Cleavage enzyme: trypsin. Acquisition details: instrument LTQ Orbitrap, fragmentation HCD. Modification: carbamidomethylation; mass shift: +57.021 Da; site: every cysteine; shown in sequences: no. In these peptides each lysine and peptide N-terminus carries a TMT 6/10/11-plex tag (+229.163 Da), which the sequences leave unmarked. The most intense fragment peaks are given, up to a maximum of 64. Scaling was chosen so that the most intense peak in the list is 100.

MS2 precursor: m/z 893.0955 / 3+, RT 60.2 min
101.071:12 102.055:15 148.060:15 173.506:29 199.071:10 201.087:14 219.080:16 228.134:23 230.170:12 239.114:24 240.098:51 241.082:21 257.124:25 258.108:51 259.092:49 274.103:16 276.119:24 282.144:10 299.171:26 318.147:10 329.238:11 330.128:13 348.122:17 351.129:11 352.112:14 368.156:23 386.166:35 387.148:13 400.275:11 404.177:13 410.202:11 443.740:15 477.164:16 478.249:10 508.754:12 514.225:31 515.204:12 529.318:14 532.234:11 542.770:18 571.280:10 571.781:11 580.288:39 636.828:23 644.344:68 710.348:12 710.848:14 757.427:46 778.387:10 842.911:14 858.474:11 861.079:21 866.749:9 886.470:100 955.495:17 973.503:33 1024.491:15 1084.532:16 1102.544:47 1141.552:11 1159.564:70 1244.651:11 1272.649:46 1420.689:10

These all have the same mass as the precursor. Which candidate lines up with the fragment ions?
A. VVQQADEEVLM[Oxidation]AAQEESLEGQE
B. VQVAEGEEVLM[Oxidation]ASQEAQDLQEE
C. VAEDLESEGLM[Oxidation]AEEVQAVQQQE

Candidate C.

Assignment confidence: secure
Annotation:
148.060,y1 +E
276.119,y2 +Q
404.177,y3 +Q
532.234,y4 +Q
329.238,b1 +V
400.275,b2 +A
529.318,b3 +E
644.344,b4 +D
757.427,b5 +L
886.470,b6 +E
973.503,b7 +S
1102.544,b8 +E
1159.564,b9 +G
1272.649,b10 +L
258.108,y2-H2O
259.092,y2-NH3
386.166,y3-H2O
387.148,y3-NH3
514.225,y4-H2O
515.204,y4-NH3
955.495,b7-H2O
1084.532,b8-H2O
1141.552,b9-H2O
858.474,a6
1244.651,a10
201.087,internal AE
219.080,internal M[Oxidation]A
228.134,internal VQ
257.124,internal QQ
274.103,internal SEG
299.171,internal VQA
318.147,internal GLM[Oxidation]
330.128,internal AEE
348.122,internal M[Oxidation]AE
477.164,internal M[Oxidation]AEE
101.071,imm Q
102.055,imm E
230.170,cleaved tag